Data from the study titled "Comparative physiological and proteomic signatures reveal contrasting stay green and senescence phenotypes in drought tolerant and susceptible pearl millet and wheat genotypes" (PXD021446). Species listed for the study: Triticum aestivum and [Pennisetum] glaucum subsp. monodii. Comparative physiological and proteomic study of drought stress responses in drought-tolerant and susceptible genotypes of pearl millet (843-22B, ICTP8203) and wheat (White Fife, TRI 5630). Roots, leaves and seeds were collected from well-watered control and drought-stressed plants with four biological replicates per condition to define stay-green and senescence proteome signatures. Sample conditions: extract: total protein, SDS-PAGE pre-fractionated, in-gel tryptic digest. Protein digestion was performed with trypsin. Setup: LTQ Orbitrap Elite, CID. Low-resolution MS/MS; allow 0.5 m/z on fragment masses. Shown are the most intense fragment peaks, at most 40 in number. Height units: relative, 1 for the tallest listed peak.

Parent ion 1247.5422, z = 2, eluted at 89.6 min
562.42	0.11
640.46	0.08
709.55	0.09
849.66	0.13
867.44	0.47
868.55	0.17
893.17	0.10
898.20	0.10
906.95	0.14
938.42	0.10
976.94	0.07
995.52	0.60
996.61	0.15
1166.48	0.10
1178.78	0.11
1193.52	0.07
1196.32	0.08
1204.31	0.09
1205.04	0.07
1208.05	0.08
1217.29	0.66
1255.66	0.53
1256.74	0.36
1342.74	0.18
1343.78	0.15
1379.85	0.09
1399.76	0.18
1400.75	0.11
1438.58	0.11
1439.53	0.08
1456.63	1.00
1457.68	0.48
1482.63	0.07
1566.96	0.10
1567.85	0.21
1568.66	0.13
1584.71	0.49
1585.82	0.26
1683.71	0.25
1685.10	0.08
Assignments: 562.42 y6 | 709.55 y7 | 867.44 y9 | 938.42 y10 | 995.52 y11 | 1255.66 y13 | 1342.74 y14 | 1399.76 y15 | 1456.63 y16 | 1584.71 y17 | 1683.71 y18 | 640.46 b5 | 1438.58 y16-H2O | 1567.85 y17-NH3 | 1482.63 b13-NH3 | 868.55 y9 M+1 | 996.61 y11 M+1 | 1256.74 y13 M+1 | 1343.78 y14 M+1 | 1400.75 y15 M+1 | 1439.53 y16-H2O M+1 | 1457.68 y16 M+1 | 1568.66 y17-NH3 M+1 | 1585.82 y17 M+1
Peptide call: MFDMDK[Carbamyl]VQGGSPYGAGTFAGDGSR
P(correct): 65%
Alternative assignments: [Carbamyl]-MFDMDKVQGGSPYGAGTFAGDGSR, 25%
Positional isomers that this scan does not fully resolve.